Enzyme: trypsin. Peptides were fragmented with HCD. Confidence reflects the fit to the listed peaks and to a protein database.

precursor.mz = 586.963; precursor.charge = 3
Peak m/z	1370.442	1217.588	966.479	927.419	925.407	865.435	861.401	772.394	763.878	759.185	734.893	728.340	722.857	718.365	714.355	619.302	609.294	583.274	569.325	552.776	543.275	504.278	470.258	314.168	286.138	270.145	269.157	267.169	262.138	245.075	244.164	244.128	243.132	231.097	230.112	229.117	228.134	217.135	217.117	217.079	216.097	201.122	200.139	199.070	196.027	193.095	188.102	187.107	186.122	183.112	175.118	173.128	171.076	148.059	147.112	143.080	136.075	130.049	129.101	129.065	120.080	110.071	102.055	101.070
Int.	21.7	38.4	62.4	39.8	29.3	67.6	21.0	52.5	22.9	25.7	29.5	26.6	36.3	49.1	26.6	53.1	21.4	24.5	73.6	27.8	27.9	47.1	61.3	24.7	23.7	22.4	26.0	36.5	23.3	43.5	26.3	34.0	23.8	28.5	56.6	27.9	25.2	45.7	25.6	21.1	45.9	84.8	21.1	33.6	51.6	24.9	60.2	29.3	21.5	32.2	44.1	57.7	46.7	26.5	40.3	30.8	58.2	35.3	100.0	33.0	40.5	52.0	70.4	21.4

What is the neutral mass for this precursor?
A neutral mass of 1757.867 Da follows from (m/z − 1.00728) × 3.

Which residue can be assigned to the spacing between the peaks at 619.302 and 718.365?
The difference is 99.063, which corresponds to valine (V), residue mass 99.068.

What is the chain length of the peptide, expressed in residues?
It contains 15 residues.

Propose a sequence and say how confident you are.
{"NTVNINHTFVDESLR": "99%"}

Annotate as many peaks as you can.
102.055 is imm E, 110.071 is imm H, 120.080 is imm F, 175.118 is y1, 188.102 is a2, 199.070 is b2-NH3, 216.097 is b2, 244.128 is y4-NH3^2+, 504.278 is y4, 543.275 is y9-H2O^2+, 609.294 is y10^2+, 619.302 is y5, 714.355 is y12-NH3^2+, 718.365 is y6, 722.857 is y12^2+, 763.878 is y13-NH3^2+, 772.394 is y13^2+, 865.435 is y7, 966.479 is y8, 1217.588 is y10

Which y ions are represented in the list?
y1, y4, y5, y6, y7, y8, y10, y12 and y13.

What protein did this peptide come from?
N-acetyltransferase (GXM18_06455, A0ABX6J514), residues 31 to 45.